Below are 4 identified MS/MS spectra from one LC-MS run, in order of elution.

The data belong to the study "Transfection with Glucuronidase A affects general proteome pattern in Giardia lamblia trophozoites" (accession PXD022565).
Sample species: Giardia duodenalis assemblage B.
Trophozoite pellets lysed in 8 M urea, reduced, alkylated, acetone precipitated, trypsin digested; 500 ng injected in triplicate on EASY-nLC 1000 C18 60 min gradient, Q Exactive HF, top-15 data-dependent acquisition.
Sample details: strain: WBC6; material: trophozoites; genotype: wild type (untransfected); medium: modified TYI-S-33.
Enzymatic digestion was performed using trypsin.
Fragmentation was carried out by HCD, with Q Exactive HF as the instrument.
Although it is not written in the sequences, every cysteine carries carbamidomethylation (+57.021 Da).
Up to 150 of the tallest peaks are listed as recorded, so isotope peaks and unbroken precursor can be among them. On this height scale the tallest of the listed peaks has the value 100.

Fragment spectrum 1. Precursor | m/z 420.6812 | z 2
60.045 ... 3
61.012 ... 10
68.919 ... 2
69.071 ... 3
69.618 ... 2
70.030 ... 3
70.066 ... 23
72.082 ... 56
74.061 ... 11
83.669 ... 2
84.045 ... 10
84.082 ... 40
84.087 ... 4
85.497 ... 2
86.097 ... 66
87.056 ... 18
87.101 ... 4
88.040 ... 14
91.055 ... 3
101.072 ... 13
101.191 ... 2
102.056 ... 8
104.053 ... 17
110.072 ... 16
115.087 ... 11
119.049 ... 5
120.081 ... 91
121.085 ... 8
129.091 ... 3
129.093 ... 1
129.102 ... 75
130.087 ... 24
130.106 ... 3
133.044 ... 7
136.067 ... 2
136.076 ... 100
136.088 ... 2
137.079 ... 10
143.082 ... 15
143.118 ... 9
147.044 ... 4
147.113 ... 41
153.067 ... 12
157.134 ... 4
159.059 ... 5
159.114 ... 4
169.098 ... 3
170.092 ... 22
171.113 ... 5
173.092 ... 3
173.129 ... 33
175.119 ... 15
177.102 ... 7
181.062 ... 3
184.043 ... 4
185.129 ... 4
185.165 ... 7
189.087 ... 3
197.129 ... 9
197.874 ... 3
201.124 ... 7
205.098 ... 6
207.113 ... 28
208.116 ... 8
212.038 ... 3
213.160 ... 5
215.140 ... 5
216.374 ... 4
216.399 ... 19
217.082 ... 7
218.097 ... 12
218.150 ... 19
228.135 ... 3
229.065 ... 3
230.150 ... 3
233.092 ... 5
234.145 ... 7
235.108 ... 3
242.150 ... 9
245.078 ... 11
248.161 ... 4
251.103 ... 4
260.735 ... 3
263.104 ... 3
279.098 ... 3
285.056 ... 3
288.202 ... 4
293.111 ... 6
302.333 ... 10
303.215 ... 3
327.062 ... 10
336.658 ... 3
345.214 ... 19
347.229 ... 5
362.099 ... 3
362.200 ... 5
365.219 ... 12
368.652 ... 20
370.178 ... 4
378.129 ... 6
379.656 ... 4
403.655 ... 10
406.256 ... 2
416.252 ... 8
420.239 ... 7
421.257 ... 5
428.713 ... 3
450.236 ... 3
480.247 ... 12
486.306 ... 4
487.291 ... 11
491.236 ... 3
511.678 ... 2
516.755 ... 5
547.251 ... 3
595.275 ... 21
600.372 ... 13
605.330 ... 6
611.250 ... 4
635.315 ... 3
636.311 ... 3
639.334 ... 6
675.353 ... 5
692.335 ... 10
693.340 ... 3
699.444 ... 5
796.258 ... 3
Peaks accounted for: imm(K-NH3) = 84.082; a1 = 87.056; imm(D) = 88.040; imm(M) = 104.053; imm(F) = 120.081; imm(F) M+1 = 121.085; y1-H2O = 129.102; y1-NH3 = 130.087; y1-H2O M+1 = 130.106; y1 = 147.113; y2-NH3 = 201.124; a2 = 218.097; y2 = 218.150; b2-NH3 = 229.065; y3 = 365.219; int DDF = 378.129; y4 = 480.247; y5 = 595.275
Proposed peptide: NMDDFAK
Certainty: 0.98
Organism: Giardia duodenalis | Order taken from the database: N1-M2
Probable co-eluting peptide: AAVLAAPTK [z=2] - b2 = 143.082; b3 = 242.150; y2 = 248.161; y3 = 345.214; y4 = 416.252; y5 = 487.291; y6 = 600.372; y7 = 699.444

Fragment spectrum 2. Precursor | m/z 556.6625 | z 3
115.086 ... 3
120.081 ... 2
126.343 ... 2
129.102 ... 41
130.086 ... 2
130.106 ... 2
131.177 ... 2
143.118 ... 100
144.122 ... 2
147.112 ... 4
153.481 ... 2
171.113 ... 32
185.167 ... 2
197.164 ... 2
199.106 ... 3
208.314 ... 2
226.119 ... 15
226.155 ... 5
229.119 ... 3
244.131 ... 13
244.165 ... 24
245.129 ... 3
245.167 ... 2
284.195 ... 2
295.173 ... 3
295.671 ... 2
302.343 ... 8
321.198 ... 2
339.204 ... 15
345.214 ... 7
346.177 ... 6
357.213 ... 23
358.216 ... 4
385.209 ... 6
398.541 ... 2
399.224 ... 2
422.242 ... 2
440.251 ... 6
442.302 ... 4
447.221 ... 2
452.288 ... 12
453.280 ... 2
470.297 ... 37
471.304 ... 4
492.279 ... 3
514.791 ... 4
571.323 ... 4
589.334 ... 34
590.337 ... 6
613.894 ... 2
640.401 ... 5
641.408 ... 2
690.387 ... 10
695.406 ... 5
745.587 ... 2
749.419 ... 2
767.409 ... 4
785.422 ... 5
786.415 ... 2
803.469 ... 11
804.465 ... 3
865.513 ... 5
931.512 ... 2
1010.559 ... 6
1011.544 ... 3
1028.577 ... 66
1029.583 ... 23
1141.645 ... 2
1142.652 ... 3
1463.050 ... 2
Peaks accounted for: imm(F) = 120.081; y1-H2O = 129.102; y1-NH3 = 130.086; y1-H2O M+1 = 130.106; a2 = 143.118; a2 M+1 = 144.122; y1 = 147.112; b2 = 171.113; int TP = 199.106; int PQ = 226.119; y2-H2O = 226.155; int LD = 229.119; y2 = 244.165; int PF = 245.129; y2 M+1 = 245.167; b3 = 284.195; y5²⁺ = 295.173; int IPQ = 339.204; y3 = 345.214; int TPF = 346.177; int LDK = 357.213; int LDK M+1 = 358.216; b4 = 399.224; int PQLT = 440.251; int TPFT = 447.221; int IPQL = 452.288; int LDKI = 470.297; int LDKI M+1 = 471.304; y4 = 492.279; y9²⁺ = 514.791; y5 = 589.334; y5 M+1 = 590.337; b6 = 640.401; b6 M+1 = 641.408; y6 = 690.387; y7 = 803.469; b8 = 865.513; y8 = 931.512; y9-H2O = 1010.559; y9-NH3 = 1011.544; y9 = 1028.577; y9 M+1 = 1029.583; y10 = 1141.645; y10 M+1 = 1142.652
Proposed peptide: AVLDKIPQLTPFTPK
Certainty: 0.99
Order taken from the database: A1-V2

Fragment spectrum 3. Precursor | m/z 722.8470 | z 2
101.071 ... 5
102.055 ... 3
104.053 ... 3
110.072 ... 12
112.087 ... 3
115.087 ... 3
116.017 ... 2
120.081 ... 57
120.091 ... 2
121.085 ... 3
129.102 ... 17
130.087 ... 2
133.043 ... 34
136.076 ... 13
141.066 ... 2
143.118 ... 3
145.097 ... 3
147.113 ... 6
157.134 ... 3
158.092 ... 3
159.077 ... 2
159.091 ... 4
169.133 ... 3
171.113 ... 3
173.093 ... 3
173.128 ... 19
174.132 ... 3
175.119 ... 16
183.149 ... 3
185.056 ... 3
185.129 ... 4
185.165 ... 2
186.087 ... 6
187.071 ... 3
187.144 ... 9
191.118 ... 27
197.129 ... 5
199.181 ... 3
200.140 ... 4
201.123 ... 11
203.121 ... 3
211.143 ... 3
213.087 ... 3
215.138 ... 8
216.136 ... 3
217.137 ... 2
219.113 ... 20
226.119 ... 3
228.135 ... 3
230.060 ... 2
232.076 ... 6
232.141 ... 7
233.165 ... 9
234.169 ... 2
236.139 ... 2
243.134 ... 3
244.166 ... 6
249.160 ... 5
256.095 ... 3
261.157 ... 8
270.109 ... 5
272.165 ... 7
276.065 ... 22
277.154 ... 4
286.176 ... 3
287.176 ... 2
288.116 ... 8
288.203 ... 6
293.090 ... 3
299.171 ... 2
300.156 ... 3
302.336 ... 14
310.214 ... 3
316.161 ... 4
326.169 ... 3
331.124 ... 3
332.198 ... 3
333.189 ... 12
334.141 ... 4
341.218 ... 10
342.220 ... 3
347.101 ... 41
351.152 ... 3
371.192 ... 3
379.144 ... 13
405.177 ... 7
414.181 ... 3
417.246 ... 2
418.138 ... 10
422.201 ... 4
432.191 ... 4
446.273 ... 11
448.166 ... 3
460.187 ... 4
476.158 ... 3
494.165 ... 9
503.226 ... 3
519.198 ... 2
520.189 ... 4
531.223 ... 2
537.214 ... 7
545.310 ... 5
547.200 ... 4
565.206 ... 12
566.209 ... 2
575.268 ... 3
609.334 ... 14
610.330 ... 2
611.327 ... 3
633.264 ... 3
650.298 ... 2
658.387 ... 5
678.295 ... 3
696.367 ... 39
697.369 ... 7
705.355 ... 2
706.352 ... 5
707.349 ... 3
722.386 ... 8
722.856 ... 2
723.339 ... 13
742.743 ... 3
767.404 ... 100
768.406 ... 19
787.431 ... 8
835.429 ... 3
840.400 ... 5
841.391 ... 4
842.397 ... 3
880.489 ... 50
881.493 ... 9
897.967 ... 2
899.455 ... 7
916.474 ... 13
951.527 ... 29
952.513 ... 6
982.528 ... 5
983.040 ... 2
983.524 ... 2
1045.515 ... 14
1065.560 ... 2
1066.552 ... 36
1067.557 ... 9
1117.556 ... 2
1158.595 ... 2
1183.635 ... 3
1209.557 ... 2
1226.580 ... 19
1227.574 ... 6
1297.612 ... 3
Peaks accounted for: imm(R-NH3) = 112.087; imm(F) = 120.081; imm(F) M+1 = 121.085; imm(C(cam)) = 133.043; imm(Y) = 136.076; int AS-H2O = 141.066; int AI-CO = 157.134; y1-NH3 = 158.092; int AS = 159.077; y1 = 175.119; int AI = 185.129; int LT-CO = 187.144; a2 = 191.118; int LT-H2O = 197.129; int LT = 215.138; b2 = 219.113; int AC = 232.076; y2 = 232.141; int YL-CO = 249.160; int CD = 276.065; int YL = 277.154; int DAI = 300.156; y3-NH3 = 316.161; y3 = 333.189; int ACD = 347.101; a3 = 351.152; int DAIA = 371.192; b3 = 379.144; int ACDA = 418.138; y4 = 446.273; int CDAI = 460.187; b4-H2O = 476.158; b4 = 494.165; a5 = 537.214; b5-H2O = 547.200; b5 = 565.206; b5 M+1 = 566.209; y5 = 609.334; a6 = 650.298; b6 = 678.295; y6 = 696.367; y6 M+1 = 697.369; y7 = 767.404; y7 M+1 = 768.406; y8 = 880.489; y8 M+1 = 881.493; y9 = 951.527; y10 = 1066.552; y10 M+1 = 1067.557; y11-NH3 = 1209.557; y11 = 1226.580; y11 M+1 = 1227.574; y12 = 1297.612
Proposed peptide: FACDAIASYLTGR
Certainty: 0.99
Order taken from the database: none
Probable co-eluting peptide: ADTLEEELQELR [z=2] - b2 = 187.071; y2 = 288.203; y3 = 417.246; y5 = 658.387; y6 = 787.431; y7 = 916.474; y8 = 1045.515; y9 = 1158.595

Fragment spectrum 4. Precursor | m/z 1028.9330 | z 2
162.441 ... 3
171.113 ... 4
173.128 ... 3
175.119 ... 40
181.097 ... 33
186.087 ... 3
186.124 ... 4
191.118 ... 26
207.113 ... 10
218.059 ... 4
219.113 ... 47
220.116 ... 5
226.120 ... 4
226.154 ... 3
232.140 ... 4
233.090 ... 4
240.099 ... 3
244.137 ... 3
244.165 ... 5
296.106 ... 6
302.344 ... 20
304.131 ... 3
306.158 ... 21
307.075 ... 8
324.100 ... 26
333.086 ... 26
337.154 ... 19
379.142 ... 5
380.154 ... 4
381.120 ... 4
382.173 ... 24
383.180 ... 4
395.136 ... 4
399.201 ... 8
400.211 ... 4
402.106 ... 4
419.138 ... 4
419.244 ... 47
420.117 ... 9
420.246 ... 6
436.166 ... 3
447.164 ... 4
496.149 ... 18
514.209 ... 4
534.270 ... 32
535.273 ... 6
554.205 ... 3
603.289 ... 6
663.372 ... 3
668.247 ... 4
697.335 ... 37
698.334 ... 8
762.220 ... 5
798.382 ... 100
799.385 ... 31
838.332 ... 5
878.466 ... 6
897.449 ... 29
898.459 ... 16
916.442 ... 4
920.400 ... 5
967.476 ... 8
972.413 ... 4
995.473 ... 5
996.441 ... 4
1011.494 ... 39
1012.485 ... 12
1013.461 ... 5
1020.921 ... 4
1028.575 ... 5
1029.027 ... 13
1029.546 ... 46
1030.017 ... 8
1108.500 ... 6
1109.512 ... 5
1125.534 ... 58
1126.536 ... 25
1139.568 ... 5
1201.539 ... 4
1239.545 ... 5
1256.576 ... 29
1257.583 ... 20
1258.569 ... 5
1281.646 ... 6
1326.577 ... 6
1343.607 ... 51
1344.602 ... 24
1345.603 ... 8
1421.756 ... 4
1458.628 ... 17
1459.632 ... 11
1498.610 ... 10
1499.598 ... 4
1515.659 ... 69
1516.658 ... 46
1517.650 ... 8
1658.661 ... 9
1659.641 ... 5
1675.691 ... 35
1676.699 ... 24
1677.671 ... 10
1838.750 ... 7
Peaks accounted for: y1 = 175.119; a2 = 191.118; int CG = 218.059; b2 = 219.113; b2 M+1 = 220.116; int YC-CO = 296.106; y2 = 306.158; int YC = 324.100; int CGD = 333.086; int YCG = 381.120; b3 = 382.173; b3 M+1 = 383.180; int AYC = 395.136; y3 = 419.244; int CGDS = 420.117; y3 M+1 = 420.246; int SMNN = 447.164; int YCGD = 496.149; y4 = 534.270; y4 M+1 = 535.273; y5 = 697.335; y5 M+1 = 698.334; y6 = 798.382; y6 M+1 = 799.385; y7 = 897.449; y7 M+1 = 898.459; y8 = 1011.494; y9-NH3 = 1108.500; y9-NH3 M+1 = 1109.512; y9 = 1125.534; y9 M+1 = 1126.536; y10-NH3 = 1239.545; y10 = 1256.576; y10 M+1 = 1257.583; y11-NH3 = 1326.577; y11 = 1343.607; y11 M+1 = 1344.602; y11 M+2 = 1345.603; y12 = 1458.628; y12 M+1 = 1459.632; y13 = 1515.659; y13 M+1 = 1516.658; y13 M+2 = 1517.650; y14-NH3 = 1658.661; y14 = 1675.691; y14 M+1 = 1676.699; y15 = 1838.750
Proposed peptide: FAYCGDSMNNVTYDLMR
Certainty: 0.99
Organism: Giardia duodenalis | Order taken from the database: F1-A2